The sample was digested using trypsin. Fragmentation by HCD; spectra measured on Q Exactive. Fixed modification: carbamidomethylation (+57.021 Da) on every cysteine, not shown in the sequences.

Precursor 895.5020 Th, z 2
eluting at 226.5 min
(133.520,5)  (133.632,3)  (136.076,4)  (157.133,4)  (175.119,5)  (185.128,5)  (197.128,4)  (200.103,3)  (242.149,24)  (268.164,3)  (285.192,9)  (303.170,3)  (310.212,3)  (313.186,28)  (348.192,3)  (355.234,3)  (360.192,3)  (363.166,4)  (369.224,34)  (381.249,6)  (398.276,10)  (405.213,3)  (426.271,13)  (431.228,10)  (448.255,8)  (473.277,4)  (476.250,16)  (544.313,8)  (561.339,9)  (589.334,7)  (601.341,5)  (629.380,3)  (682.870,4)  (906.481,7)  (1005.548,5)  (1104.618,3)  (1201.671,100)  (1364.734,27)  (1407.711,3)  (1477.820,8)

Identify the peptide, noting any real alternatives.
ALGALYPVVNYFIPPR (very strong, 99%)

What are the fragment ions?
y(1) +R	175.119
y(3) +PP	369.224
y(5) +FI	629.380
y(7) +NY	906.481
y(8) +V	1005.548
y(9) +V	1104.618
y(10) +P	1201.671
y(10)++	601.341
y(11) +Y	1364.734
y(11)++	682.870
y(12) +L	1477.820
b(2) +AL	185.128
b(3) +G	242.149
b(4) +A	313.186
b(5) +L	426.271
b(6) +Y	589.334
a(2)	157.133
a(4)	285.192
a(5)	398.276
a(6)	561.339
int(PV)	197.128
int(ALY)	348.192
int(LGAL)	355.234
int(YPV)	360.192
int(GALY)	405.213
int(LYPV)	473.277
int(VVNY)	476.250
imm. Y	136.076

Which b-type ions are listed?
b2, b3, b4, b5 and b6.

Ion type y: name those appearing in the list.
y1, y3, y5, y7, y8, y9, y10, y11 and y12.

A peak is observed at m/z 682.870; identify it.
Assignment for m/z 682.870: y(11)++, i.e. the last 11 residues (YPVVNYFIPPR), charge 2+.

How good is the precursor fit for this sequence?
m/z calculated: 895.5036. Resulting error: -1.8 ppm.